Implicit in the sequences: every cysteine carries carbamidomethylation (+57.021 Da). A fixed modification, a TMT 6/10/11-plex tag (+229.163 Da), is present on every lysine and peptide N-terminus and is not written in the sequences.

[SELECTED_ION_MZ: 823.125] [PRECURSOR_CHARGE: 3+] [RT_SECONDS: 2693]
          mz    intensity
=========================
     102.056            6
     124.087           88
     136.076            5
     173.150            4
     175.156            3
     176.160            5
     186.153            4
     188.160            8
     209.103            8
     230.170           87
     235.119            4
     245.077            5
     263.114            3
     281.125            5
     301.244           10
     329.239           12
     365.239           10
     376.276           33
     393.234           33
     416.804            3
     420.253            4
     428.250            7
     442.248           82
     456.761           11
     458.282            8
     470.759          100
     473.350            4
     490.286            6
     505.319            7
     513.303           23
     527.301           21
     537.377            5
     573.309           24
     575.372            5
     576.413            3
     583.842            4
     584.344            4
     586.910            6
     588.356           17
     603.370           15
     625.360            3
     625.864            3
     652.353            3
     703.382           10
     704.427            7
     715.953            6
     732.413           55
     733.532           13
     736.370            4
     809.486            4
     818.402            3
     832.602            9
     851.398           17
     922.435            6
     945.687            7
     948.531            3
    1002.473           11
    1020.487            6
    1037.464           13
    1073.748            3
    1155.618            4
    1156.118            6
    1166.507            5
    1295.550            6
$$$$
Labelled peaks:
- 376.276: y1 +K
- 733.532: y2 +K
- 832.602: y3 +V
- 416.804: y3^2
- 945.687: y4 +L
- 473.350: y4^2
- 1073.748: y5 +Q
- 537.377: y5^2
- 586.910: y6^2 +V
- 715.953: y8^2 +EE
- 329.239: b1 +V
- 458.282: b2 +E
- 573.309: b3 +D
- 736.370: b4 +Y
- 851.398: b5 +D
- 922.435: b6 +A
- 1037.464: b7 +D
- 1166.507: b8 +E
- 1295.550: b9 +E
- 301.244: a1
- 102.056: imm(E)
- 136.076: imm(Y)
- 230.170: tag ion
Rank 1: VEDYDADEEVQLVKK, 0.99
PTMs: only the fixed ones
Molecular formula: C101[13C]12H182N21[15N]3O36
Monoisotopic mass: 2466.3462 Da
Share of listed intensity explained: 33%
Bonds covered: 14 of 14
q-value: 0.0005
Organism: Mus musculus
Order taken from the database: none

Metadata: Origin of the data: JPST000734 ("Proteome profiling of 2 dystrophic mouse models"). The sample derives from Mus musculus. Sample details: strain: C57BL/6 background; material: tibialis anterior muscle; health: mixed: healthy and Duchenne muscular dystrophy models; time: 80 weeks of age; multiplexed genotypes: wild type, mdx, mdx52 (3 mice each); fraction: IEF fraction 24. The digestion used trypsin. Instrument used: Q Exactive. Fragmentation used: HCD.